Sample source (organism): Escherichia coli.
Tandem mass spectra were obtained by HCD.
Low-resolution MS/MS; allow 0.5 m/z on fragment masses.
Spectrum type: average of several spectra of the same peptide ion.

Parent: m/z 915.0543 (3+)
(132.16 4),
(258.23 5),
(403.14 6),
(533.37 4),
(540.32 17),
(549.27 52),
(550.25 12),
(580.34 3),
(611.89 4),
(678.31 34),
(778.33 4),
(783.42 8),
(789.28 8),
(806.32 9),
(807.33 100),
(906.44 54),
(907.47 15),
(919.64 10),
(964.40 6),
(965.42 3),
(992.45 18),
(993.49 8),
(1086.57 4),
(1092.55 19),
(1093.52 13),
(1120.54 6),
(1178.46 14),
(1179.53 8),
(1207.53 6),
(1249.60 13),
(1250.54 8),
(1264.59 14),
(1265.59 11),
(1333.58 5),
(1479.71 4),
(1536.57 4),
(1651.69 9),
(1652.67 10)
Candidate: YDEFNHWWATEGDWVEEPNYR, confident
Modified residues: none; Formula: C127H159N31O39; Backbone bonds with an ion: 11 of 20; Source protein: Protein InaA (inaA, P27294); Location: 7-27; Order taken from the database: Y1-H6, T10-E11, P18-R21
Annotation: y_4 = 549.27 | y_5 = 678.31 | y_6 = 807.33 | y_7 = 906.44 | y_8 = 1092.55 | y_9 = 1207.53 | y_10 = 1264.59 | y_13++ = 783.42 | b_6 = 806.32 | b_7 = 992.45 | b_8 = 1178.46 | b_9 = 1249.60 | b_11 = 1479.71 | b_12 = 1536.57 | b_13 = 1651.69 | b_14++ = 919.64 | b_10-NH3 = 1333.58 | a_6 = 778.33 | a_7 = 964.40 | y_4 isotope = 550.25 | y_7 isotope = 907.47 | b_7 isotope = 993.49 | y_8 isotope = 1093.52 | b_8 isotope = 1179.53 | b_9 isotope = 1250.54 | y_10 isotope = 1265.59 | b_13 isotope = 1652.67